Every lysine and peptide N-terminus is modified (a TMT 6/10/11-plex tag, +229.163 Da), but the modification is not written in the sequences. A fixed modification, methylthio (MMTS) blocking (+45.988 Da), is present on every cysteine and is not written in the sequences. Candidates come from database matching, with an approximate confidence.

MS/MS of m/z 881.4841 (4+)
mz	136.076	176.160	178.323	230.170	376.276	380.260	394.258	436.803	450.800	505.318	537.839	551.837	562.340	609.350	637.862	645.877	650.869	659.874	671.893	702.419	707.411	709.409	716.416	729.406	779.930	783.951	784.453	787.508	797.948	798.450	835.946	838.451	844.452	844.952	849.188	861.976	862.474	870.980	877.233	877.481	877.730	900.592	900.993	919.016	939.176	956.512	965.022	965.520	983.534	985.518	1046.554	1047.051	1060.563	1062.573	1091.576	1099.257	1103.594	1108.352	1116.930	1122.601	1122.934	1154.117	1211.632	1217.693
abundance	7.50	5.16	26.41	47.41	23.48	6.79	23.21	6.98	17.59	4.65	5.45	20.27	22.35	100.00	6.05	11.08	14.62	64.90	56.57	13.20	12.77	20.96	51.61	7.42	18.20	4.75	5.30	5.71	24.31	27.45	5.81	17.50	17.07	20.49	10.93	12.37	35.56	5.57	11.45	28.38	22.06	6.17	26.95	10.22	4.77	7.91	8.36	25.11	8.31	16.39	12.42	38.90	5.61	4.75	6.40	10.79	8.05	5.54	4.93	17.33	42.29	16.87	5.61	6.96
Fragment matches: y1 at 376.276; y2 at 505.318; y3 at 562.340; y4 at 709.409; y5 at 838.451; y6 at 985.518; y7^2+ at 671.893; y8^2+ at 729.406; y9^2+ at 779.930; y10^2+ at 844.452; y11^2+ at 900.993; y12^2+ at 965.022; y13^2+ at 1046.554; b3 at 787.508; b3^2+ at 394.258; b4 at 900.592; b4^2+ at 450.800; b5^2+ at 551.837; b6 at 1217.693; b6^2+ at 609.350; b7^2+ at 659.874; b8^2+ at 716.416; b9^2+ at 797.948; b10^2+ at 861.976; y10-17^2+ at 835.946; y12-17^2+ at 956.512; b7-18^2+ at 650.869; b8-18^2+ at 707.411; prec-17^4+ at 877.233; Y immonium at 136.076; tag ion at 230.170; b9^2+ 13C at 798.450; y10^2+ 13C at 844.952; prec-17^4+ 13C at 877.481; prec-17^4+ 13C2 at 877.730
Shortlist:
1. AKELW[+15.9949]DTLYQLETDKFEFGEK (confidence 0.90)
Mods: oxidation on W5
Elemental formula: C152[13C]16H256N30[15N]4O47
Calculated mass: 3521.9105 Da
Precursor mass error: -0.9 ppm
Intensity explained: 69%
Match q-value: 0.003
Protein match: Troponin T, fast skeletal muscle (Tnnt3, Q9QZ47)
Residues: 214-234
Measured neutral mass: 3521.907 Da

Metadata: Sample organism: Mus musculus. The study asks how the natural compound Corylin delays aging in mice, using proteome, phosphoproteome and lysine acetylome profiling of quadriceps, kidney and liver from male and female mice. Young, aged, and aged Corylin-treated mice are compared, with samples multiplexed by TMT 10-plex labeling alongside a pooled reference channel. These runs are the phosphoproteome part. Sample conditions: strain: C57BL/6J; material: quadriceps muscle; extract: TiO2 phosphopeptide enrichment (acetyl-lysine flow-through); sex: male; mixed groups: young, aged, aged + Corylin, pooled reference. Proteins were subjected to digestion with trypsin. The experiment used Orbitrap Fusion Lumos as its mass spectrometer.